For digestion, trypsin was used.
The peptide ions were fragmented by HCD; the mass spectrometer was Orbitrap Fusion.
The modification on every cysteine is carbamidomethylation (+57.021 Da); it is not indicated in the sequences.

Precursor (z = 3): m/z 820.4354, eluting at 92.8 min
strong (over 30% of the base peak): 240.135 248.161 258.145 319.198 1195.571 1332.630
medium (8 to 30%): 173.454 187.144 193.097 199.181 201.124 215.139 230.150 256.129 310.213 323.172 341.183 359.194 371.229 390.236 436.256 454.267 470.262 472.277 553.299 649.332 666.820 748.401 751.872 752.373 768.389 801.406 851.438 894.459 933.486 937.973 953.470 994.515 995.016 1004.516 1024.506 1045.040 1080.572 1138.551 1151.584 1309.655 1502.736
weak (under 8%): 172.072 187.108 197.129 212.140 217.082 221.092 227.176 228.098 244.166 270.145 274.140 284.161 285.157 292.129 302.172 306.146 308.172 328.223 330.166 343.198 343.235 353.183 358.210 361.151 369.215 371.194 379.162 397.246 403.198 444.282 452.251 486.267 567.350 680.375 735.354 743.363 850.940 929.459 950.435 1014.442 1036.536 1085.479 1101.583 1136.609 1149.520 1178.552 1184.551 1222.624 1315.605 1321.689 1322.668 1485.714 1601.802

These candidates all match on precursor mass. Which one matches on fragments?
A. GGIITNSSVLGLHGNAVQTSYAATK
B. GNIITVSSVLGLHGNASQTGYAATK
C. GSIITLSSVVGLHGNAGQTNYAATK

C, i.e. GSIITLSSVVGLHGNAGQTNYAATK.

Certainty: 99%
Assigned peaks: y2 = 248.161 | y3 = 319.198 | y4 = 390.236 | y5 = 553.299 | y7 = 768.389 | y9 = 953.470 | y10 = 1024.506 | y11 = 1138.551 | y12 = 1195.571 | y13 = 1332.630 | y13^2 = 666.820 | y15 = 1502.736 | y15^2 = 751.872 | y16 = 1601.802 | y16^2 = 801.406 | y17^2 = 850.940 | y18^2 = 894.459 | y19^2 = 937.973 | y20^2 = 994.515 | y21^2 = 1045.040 | y22^2 = 1101.583 | b3 = 258.145 | b4 = 371.229 | b5 = 472.277 | y3-NH3 = 302.172 | y4-NH3^2 = 187.108 | y6-H2O = 649.332 | y12-NH3 = 1178.552 | y13-NH3 = 1315.605 | y15-NH3 = 1485.714 | y15-NH3^2 = 743.363 | y19-NH3^2 = 929.459 | b3-H2O = 240.135 | b5-H2O = 454.267 | b6-H2O = 567.350 | a3 = 230.150 | a4 = 343.235 | a5 = 444.282 | int(GN) = 172.072 | int(IT-CO) = 187.144 | int(IT-H2O) = 197.129 | int(II-CO) = 199.181 | int(SI) = 201.124 | int(IT) = 215.139 | int(II) = 227.176 | int(SSV-H2O) = 256.129 | int(SSV) = 274.140 | int(YAA) = 306.146 | int(GLH) = 308.172 | int(IIT-H2O) = 310.213 | int(IIT) = 328.223 | int(SVVG) = 343.198 | int(TNY-H2O) = 361.151 | int(TNY) = 379.162 | y15^2+i = 752.373 | y17^2+i = 851.438 | y20^2+i = 995.016